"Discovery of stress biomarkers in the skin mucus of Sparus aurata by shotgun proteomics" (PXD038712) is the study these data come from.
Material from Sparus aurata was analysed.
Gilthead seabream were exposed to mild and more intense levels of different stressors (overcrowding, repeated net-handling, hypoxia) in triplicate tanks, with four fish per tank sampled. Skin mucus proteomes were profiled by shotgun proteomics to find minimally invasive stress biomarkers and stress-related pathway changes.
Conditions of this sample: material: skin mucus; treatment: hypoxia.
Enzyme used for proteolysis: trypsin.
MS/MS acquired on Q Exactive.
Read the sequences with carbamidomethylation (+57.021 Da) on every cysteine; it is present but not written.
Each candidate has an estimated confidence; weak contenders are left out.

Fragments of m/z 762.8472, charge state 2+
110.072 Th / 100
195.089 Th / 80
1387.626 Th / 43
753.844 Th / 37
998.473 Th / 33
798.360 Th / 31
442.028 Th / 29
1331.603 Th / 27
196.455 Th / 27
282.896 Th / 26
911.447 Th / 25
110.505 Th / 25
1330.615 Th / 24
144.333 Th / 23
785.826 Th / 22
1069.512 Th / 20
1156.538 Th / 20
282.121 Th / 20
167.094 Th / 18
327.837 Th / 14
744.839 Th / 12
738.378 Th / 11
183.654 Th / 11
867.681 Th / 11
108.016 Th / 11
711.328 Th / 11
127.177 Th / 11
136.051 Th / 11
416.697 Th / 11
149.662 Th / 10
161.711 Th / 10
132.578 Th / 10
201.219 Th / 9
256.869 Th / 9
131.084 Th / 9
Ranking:
  HGSSSASLSSSSSTSR: very strong
Modified residues: none; Precursor mass error: -0.9 ppm; Cleavages seen: 9 of 15; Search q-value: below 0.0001; Protein: Desmoplakin b (LOC115591463, A0A671W225); Position in protein: 4240-4255
Peak annotations:
711.328  y7
798.360  y8
911.447  y9
998.473  y10
1069.512  y11
1156.538  y12
1330.615  y14
1387.626  y15
195.089  b2
282.121  b3
167.094  a2
753.844  parent-H2O++
110.072  imm. H